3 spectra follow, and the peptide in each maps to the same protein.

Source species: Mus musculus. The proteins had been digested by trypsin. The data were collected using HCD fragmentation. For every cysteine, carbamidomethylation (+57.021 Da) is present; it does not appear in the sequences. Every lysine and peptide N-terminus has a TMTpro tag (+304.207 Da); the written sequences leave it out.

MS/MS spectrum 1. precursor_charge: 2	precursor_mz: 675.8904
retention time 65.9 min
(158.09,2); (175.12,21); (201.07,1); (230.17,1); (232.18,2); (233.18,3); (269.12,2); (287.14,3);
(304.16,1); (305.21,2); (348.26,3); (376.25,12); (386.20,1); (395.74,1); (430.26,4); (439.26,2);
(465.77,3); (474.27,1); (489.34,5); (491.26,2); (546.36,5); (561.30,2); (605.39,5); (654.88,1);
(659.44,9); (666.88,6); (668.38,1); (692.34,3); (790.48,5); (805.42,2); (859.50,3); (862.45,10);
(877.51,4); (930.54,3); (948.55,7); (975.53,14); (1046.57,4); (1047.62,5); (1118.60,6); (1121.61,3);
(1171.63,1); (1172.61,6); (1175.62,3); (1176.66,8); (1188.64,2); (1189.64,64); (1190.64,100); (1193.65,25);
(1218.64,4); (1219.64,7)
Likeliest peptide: ALGLMSAVER, 99%
Labelled peaks:
175.12 → y1 +R
304.16 → y2 +E
474.27 → y4 +AV
561.30 → y5 +S
692.34 → y6 +M
805.42 → y7 +L
862.45 → y8 +G
975.53 → y9 +L
376.25 → b1 +A
489.34 → b2 +L
546.36 → b3 +G
659.44 → b4 +L
790.48 → b5 +M
877.51 → b6 +S
948.55 → b7 +A
1047.62 → b8 +V
1176.66 → b9 +E
158.09 → y1-NH3
287.14 → y2-NH3
386.20 → y3-NH3
859.50 → b6-H2O
930.54 → b7-H2O
348.26 → a1
666.88 → parent-H2O++
305.21 → whole tag

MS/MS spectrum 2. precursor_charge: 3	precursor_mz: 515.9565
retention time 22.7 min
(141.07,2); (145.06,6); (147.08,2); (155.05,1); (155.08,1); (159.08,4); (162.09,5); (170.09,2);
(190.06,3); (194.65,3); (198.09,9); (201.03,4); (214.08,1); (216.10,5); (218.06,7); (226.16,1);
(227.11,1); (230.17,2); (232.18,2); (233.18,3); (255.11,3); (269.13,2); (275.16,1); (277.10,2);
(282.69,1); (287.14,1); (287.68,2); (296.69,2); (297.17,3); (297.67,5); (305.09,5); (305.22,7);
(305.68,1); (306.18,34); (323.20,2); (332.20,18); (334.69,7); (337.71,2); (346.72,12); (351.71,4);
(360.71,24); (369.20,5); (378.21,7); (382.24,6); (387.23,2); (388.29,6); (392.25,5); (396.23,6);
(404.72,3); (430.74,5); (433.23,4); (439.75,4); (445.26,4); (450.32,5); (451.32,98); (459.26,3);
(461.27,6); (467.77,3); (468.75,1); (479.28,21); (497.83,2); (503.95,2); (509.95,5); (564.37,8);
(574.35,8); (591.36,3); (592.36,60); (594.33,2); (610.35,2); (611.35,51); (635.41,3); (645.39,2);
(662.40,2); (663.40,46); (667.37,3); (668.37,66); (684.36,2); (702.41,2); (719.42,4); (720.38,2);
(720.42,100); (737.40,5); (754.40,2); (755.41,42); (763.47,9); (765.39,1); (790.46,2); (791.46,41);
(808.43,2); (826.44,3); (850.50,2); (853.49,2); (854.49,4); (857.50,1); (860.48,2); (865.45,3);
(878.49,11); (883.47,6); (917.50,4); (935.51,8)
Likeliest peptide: SSLAGASGCK, 99%
Labelled peaks:
451.32 → y1 +K
226.16 → y1++
611.35 → y2 +C
306.18 → y2++
668.37 → y3 +G
334.69 → y3++
755.41 → y4 +S
378.21 → y4++
826.44 → y5 +A
883.47 → y6 +G
392.25 → b1 +S
479.28 → b2 +S
592.36 → b3 +L
663.40 → b4 +A
720.42 → b5 +G
791.46 → b6 +A
878.49 → b7 +S
935.51 → b8 +G
594.33 → y2-NH3
297.67 → y2-NH3++
737.40 → y4-H2O
369.20 → y4-H2O++
808.43 → y5-H2O
404.72 → y5-H2O++
865.45 → y6-H2O
433.23 → y6-H2O++
468.75 → y7-H2O++
461.27 → b2-H2O
574.35 → b3-H2O
645.39 → b4-H2O
702.41 → b5-H2O
860.48 → b7-H2O
917.50 → b8-H2O
564.37 → a3
635.41 → a4
763.47 → a6
850.50 → a7
509.95 → parent-H2O+++
141.07 → internal-AS-H2O
145.06 → internal-SG
159.08 → internal-AS
190.06 → internal-GC-CO
198.09 → internal-GAS-H2O
216.10 → internal-GAS
218.06 → internal-GC
287.14 → internal-AGAS
305.09 → internal-SGC
305.22 → whole tag

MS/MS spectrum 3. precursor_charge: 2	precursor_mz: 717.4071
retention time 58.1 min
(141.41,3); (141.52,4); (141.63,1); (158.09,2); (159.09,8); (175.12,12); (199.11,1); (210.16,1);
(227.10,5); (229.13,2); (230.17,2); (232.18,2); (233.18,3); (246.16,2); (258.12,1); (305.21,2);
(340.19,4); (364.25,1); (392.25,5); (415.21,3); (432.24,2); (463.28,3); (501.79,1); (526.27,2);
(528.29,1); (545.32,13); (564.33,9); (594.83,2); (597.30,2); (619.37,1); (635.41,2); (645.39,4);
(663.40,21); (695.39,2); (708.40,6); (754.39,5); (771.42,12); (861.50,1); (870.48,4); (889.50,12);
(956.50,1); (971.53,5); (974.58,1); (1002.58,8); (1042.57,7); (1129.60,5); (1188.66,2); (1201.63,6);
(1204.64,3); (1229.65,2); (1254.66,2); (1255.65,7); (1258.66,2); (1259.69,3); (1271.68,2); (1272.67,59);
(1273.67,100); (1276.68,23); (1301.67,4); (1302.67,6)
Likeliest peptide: SATVPELWAR, 99%
Labelled peaks:
175.12 → y1 +R
246.16 → y2 +A
432.24 → y3 +W
545.32 → y4 +L
771.42 → y6 +PE
870.48 → y7 +V
971.53 → y8 +T
1042.57 → y9 +A
392.25 → b1 +S
463.28 → b2 +A
564.33 → b3 +T
663.40 → b4 +V
889.50 → b6 +PE
1002.58 → b7 +L
1188.66 → b8 +W
1259.69 → b9 +A
158.09 → y1-NH3
229.13 → y2-NH3
415.21 → y3-NH3
528.29 → y4-NH3
754.39 → y6-NH3
645.39 → b4-H2O
364.25 → a1
635.41 → a4
861.50 → a6
974.58 → a7
708.40 → parent-H2O++
340.19 → internal-PEL
526.27 → internal-PELW
597.30 → internal-PELWA
159.09 → immonium W
305.21 → whole tag

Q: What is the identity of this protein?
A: DENN domain-containing protein 4B (Dennd4b, Q3U1Y4).

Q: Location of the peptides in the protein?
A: ALGLMSAVER (294-303), SATVPELWAR (756-765), SSLAGASGCK (1212-1221).

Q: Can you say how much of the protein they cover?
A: Of 1499 residues, they cover 30 (2%).